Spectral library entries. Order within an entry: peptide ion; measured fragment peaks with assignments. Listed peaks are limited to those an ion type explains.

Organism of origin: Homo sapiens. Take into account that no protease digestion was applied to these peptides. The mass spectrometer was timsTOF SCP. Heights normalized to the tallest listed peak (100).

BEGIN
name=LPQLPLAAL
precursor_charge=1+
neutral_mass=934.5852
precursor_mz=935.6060
211.147 ... 4% <b2>;
226.121 ... 5% <internal-PQ>;
274.180 ... 3% <y3>;
282.185 ... 10% <internal-PLA>;
311.211 ... 3% <a3>;
339.205 ... 53% <b3>;
353.221 ... 13% <internal-PLAA>;
387.256 ... 9% <y4>;
395.265 ... 8% <internal-LPLA>;
424.297 ... 27% <a4>;
434.282 ... 3% <b4-H2O>;
436.262 ... 4% <internal-PQLP>;
452.291 ... 78% <b4>;
484.315 ... 100% <y5>;
521.342 ... 5% <a5>;
531.337 ... 5% <b5-H2O>;
549.341 ... 22% <b5>;
597.399 ... 24% <y6>;
620.383 ... 23% <internal-PQLPLA>;
634.430 ... 5% <a6>;
662.427 ... 34% <b6>;
705.465 ... 18% <a7>;
725.464 ... 3% <y7>;
733.461 ... 40% <b7>;
776.513 ... 6% <a8>;
787.475 ... 6% <b8-NH3>;
804.502 ... 32% <b8>;
822.516 ... 22% <y8>;
917.588 ... 3% <precursor-H2O>
END
Match probability: 99%

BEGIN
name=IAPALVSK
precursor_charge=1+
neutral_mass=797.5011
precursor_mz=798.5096
282.186 ... 14% <b3>;
333.215 ... 6% <y3>;
353.221 ... 16% <b4>;
381.252 ... 17% <internal-PALV>;
438.305 ... 7% <a5>;
446.298 ... 3% <y4>;
466.305 ... 44% <b5>;
517.339 ... 3% <y5>;
537.374 ... 5% <a6>;
565.371 ... 25% <b6>;
596.388 ... 5% <y6-H2O>;
614.387 ... 100% <y6>;
652.411 ... 18% <b7>;
685.425 ... 22% <y7>;
780.505 ... 6% <precursor-H2O>
END
Match probability: 99%

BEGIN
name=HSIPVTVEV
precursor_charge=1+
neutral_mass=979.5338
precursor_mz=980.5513
225.104 ... 7% <b2>;
298.179 ... 14% <internal-SIP>;
338.188 ... 12% <b3>;
506.312 ... 15% <a5>;
534.313 ... 24% <b5>;
617.332 ... 7% <b6-H2O>;
635.358 ... 15% <b6>;
643.371 ... 100% <y6>;
716.421 ... 12% <b7-H2O>;
734.420 ... 24% <b7>;
756.462 ... 7% <y7>;
863.470 ... 18% <b8>;
962.531 ... 8% <precursor-H2O>
END
Match probability: 98%

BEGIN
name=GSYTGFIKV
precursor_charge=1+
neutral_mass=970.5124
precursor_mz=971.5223
246.182 ... 30% <y2>;
306.148 ... 18% <internal-TGF>;
359.266 ... 14% <y3>;
391.160 ... 17% <b4-H2O>;
409.178 ... 19% <internal-SYTG>;
419.232 ... 14% <internal-TGFI>;
446.280 ... 7% <internal-GFIK>;
448.188 ... 29% <b5-H2O>;
466.194 ... 34% <b5>;
563.357 ... 48% <y5>;
585.269 ... 52% <a6>;
595.251 ... 88% <b6-H2O>;
613.261 ... 100% <b6>;
646.389 ... 9% <y6-H2O>;
664.405 ... 41% <y6>;
698.351 ... 53% <a7>;
708.336 ... 44% <b7-H2O>;
726.348 ... 86% <b7>;
827.468 ... 18% <y7>;
854.443 ... 20% <b8>;
953.515 ... 20% <precursor-H2O>
END
Match probability: 99%

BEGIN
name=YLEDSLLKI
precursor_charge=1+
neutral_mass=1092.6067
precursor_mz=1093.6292
249.164 ... 10% <a2>;
260.204 ... 20% <y2>;
316.152 ... 11% <internal-DSL>;
332.112 ... 9% <internal-EDS>;
358.166 ... 30% <internal-LED>;
373.284 ... 20% <y3>;
406.199 ... 20% <b3>;
429.239 ... 38% <internal-DSLL>;
445.198 ... 31% <internal-LEDS>;
486.370 ... 9% <y4>;
503.218 ... 9% <b4-H2O>;
521.228 ... 30% <b4>;
573.397 ... 34% <y5>;
580.259 ... 20% <a5>;
590.248 ... 67% <b5-H2O>;
608.259 ... 100% <b5>;
688.427 ... 27% <y6>;
693.350 ... 64% <a6>;
703.332 ... 73% <b6-H2O>;
721.343 ... 73% <b6>;
806.429 ... 17% <a7>;
817.467 ... 29% <y7>;
834.424 ... 36% <b7>
END
Match probability: 99%

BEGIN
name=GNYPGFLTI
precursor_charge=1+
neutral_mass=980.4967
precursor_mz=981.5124
278.115 ... 3% <internal-NY>;
302.153 ... 15% <internal-PGF>;
335.136 ... 3% <b3>;
415.238 ... 15% <internal-PGFL>;
472.184 ... 10% <b5-NH3>;
493.298 ... 2% <y4>;
516.284 ... 15% <internal-PGFLT>;
532.313 ... 2% <y5-H2O>;
608.292 ... 9% <a6>;
619.254 ... 5% <b6-NH3>;
629.370 ... 15% <y6-H2O>;
636.278 ... 10% <b6>;
647.379 ... 100% <y6>;
721.369 ... 15% <a7>;
732.339 ... 8% <b7-NH3>;
749.367 ... 21% <b7>;
810.452 ... 14% <y7>;
822.427 ... 4% <a8>;
833.381 ... 5% <b8-NH3>;
850.411 ... 9% <b8>;
963.505 ... 5% <precursor-H2O>
END
Match probability: 99%